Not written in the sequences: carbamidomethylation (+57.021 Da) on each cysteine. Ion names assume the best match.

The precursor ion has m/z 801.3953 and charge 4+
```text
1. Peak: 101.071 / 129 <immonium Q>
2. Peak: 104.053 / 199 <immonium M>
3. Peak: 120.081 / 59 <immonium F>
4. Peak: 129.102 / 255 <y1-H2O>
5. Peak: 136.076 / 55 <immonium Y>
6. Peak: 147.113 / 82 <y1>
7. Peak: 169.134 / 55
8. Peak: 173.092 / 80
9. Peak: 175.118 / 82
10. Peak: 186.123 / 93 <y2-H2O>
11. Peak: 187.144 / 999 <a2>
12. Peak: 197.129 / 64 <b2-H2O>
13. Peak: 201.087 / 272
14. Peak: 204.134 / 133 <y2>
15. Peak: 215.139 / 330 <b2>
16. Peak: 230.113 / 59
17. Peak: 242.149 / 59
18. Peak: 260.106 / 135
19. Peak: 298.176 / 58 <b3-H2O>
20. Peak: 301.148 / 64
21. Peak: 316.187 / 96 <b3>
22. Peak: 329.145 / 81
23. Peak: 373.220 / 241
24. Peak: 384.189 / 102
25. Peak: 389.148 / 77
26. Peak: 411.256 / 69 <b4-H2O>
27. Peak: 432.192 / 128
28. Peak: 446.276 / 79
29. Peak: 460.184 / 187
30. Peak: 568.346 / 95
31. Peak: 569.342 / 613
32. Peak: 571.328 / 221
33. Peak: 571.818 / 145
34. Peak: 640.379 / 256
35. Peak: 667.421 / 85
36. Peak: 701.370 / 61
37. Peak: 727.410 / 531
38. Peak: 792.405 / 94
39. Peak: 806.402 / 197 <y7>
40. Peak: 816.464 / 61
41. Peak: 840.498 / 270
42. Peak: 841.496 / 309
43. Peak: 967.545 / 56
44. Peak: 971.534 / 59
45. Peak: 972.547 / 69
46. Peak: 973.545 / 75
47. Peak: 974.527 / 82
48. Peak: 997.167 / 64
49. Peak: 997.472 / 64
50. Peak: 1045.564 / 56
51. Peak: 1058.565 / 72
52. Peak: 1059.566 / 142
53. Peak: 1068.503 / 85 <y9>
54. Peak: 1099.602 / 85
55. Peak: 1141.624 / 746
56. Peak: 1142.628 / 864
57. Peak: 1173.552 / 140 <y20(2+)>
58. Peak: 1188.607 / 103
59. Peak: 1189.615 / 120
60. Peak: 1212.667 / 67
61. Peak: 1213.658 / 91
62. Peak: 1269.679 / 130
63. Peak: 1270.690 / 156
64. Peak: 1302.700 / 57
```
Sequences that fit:
1. TITLQDGKPMLDIVDDELHFDPQDVYGK (good)
PTMs: none; Calculated monoisotopic mass: 3201.5540 Da; Matched intensity: 29%; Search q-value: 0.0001; Taxon: Rhizobium johnstonii; Precursor neutral mass: 3201.552 Da
Likely also present: SGKPVVVATQMLESMISAPVPTR, 3+, precursor 800.10. Ions: 175.118 [y1] | 373.220 [y3] | 568.346 [b6] | 569.342 [y5] | 640.379 [y6] | 727.410 [y7] | 840.498 [y8] | 971.534 [y9] | 1058.565 [y10]

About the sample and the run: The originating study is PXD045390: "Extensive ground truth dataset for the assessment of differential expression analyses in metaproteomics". The proteins were cleaved with trypsin. Precursors were fragmented using HCD; instrument: Orbitrap Exploris 480.